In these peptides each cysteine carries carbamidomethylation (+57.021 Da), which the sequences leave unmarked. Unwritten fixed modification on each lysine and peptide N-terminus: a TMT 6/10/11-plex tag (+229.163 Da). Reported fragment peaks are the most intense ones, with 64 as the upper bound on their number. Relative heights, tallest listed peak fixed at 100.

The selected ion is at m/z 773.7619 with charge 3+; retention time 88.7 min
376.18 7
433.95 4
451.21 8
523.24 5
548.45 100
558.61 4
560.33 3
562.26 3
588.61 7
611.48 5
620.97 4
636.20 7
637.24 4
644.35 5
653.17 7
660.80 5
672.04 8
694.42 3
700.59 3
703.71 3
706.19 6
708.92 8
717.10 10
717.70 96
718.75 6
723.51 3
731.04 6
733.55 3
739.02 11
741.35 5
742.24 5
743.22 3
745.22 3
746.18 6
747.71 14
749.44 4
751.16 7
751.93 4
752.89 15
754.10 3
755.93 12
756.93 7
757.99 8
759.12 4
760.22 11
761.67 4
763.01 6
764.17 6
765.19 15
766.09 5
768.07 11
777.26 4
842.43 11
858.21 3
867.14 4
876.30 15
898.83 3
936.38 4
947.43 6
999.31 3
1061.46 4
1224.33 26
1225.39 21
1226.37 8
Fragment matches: 376.18 [y1] | 451.21 [y5^2+] | 523.24 [y2] | 548.45 [y7^2+] | 636.20 [y3] | 717.70 [y10-H2O^2+] | 842.43 [b12^2+] | 898.83 [b13^2+] | 1224.33 [b8] | 1225.39 [b8 13C]
Top candidate: MLFFVQNDPPHQLFK, probability 0.99
Modified residues: only the fixed ones
Formula: C105[13C]8H169N23[15N]2O25S
Monoisotopic mass: 2318.2651 Da
Matched intensity: 47%
Bond coverage: 5 of 14
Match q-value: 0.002
Precursor neutral mass: 2318.264 Da
Stretches of unproven order: M1-D8, H11-Q12

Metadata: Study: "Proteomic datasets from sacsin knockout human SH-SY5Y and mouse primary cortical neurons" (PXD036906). The sample is from Mus musculus. Digestion: trypsin. Fragment ions were generated by CID. The fragment scans are low resolution (about ±0.5 m/z).